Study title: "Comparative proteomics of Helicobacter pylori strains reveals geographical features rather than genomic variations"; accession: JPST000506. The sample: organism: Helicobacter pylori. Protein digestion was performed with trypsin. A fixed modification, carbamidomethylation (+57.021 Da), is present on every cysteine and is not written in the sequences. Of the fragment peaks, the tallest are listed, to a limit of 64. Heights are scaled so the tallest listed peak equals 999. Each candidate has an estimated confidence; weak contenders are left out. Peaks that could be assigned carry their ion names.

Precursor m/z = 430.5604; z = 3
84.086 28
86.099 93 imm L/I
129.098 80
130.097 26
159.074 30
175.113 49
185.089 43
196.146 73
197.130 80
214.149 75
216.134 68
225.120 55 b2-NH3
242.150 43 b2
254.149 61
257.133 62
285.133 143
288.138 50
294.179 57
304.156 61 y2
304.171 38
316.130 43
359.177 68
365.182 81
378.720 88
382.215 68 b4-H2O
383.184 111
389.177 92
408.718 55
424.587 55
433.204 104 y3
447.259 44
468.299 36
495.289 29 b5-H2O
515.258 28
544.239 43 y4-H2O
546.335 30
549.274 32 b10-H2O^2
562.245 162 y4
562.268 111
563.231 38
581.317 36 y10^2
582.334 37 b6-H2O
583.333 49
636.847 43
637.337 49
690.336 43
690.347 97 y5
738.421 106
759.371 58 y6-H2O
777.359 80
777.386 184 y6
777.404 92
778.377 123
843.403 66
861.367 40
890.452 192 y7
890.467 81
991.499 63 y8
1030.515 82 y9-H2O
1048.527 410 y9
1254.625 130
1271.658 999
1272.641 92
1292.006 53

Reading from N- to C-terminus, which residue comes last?
R = arginine.

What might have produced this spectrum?
QLGTISKEEER (99%)

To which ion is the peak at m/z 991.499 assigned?
Ion: y8. m/z: 991.499. Corresponds to the last 8 residues (TISKEEER), charge 1+.

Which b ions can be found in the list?
b2.